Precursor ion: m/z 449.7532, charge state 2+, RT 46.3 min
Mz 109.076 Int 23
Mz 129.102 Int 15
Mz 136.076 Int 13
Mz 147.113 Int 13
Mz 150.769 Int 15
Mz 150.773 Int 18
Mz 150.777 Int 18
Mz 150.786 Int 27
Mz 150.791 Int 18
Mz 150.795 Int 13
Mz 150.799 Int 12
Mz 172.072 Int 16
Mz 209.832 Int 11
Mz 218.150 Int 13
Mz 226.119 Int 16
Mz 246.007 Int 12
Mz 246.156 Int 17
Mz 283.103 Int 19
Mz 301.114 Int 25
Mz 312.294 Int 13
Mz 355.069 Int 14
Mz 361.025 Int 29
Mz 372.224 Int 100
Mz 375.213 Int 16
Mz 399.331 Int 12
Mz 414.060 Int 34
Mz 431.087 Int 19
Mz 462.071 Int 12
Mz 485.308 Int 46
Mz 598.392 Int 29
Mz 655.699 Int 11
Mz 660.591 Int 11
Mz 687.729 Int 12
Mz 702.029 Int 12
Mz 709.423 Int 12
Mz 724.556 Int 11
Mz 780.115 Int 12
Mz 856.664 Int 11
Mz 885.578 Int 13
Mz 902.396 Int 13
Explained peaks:
- 147.113: y1 +K
- 218.150: y2 +A
- 372.224: y4 +PG
- 485.308: y5 +L
- 598.392: y6 +L
- 301.114: b3 +DGQ
- 129.102: y1-H2O
- 709.423: y7-NH3
- 283.103: b3-H2O
- 226.119: int PGA
Putative peptide: DGQLLPGAK (prob. 99%)
Modified residues: none | Chemical formula: C39H67N11O13 | Calculated monoisotopic mass: 897.4920 Da | Mass error: -0.1 ppm | Backbone bonds with an ion: 5 of 8 | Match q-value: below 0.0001 | Source protein: DEK-C domain-containing protein (CHLRE_07g325722v5, A0A2K3DJD3) | Species: Chlamydomonas reinhardtii | Observed mass: 897.492 Da | Order not shown by the fragments: D1-Q3, P6-G7

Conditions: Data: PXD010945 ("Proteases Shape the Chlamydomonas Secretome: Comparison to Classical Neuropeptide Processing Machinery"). The material is from Chlamydomonas reinhardtii. Conditions of this sample: material: soluble secretome of mating gametes; extract: SDS-PAGE gel slice, tryptic digest. The sample was digested using trypsin. Instrument: Orbitrap Fusion.